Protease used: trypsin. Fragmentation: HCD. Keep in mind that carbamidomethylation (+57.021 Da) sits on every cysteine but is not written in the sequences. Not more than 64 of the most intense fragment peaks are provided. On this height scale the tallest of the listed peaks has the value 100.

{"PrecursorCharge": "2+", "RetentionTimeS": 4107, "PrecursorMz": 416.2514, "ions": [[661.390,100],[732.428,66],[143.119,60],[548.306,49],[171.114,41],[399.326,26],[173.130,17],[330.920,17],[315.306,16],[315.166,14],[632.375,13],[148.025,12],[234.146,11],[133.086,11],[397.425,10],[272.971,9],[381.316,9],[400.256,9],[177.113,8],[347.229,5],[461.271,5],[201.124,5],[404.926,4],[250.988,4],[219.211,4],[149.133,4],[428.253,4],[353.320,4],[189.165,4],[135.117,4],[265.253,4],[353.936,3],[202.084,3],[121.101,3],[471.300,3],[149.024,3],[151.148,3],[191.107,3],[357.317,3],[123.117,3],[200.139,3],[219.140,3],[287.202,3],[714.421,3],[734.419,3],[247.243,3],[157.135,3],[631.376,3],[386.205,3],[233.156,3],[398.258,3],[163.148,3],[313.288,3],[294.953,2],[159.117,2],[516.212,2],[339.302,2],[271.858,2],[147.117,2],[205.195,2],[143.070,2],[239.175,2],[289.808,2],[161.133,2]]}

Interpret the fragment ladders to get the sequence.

Precursor: m/z 416.2514; charge: 2+; neutral mass: 830.488 Da.

With water plus a proton (19.018) as the starting point, the y ladder from the C-terminus reads:
y2 234.146: +215.128 = a gap that may be K + S (this step gives no order)
y3 347.229: +113.083 = L/I
y4 461.271: +114.042 = N
y5 548.306: +87.035 = S
y6 661.390: +113.084 = L/I
y7 732.428: +71.038 = A
MH+ - last y ion: 99.07 = V

From these steps alone: VALSNL(215.128 Da). Any L could be I.

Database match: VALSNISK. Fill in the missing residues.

SK weighs 215.127, for the gap of 215.128.
Its calculated mass is 830.486 Da, and the precursor gives 830.488.

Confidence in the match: high
Fragment matches: 143.119 [a2]; 171.114 [b2]; 173.130 [int(LS-28)]; 201.124 [int(LS)]; 202.084 [int(SN)]; 234.146 [y2]; 315.166 [int(LSN)]; 347.229 [y3]; 386.205 [int(ALSN)]; 428.253 [int(LSNI)]; 461.271 [y4]; 548.306 [y5]; 661.390 [y6]; 714.421 [y7-18]; 732.428 [y7]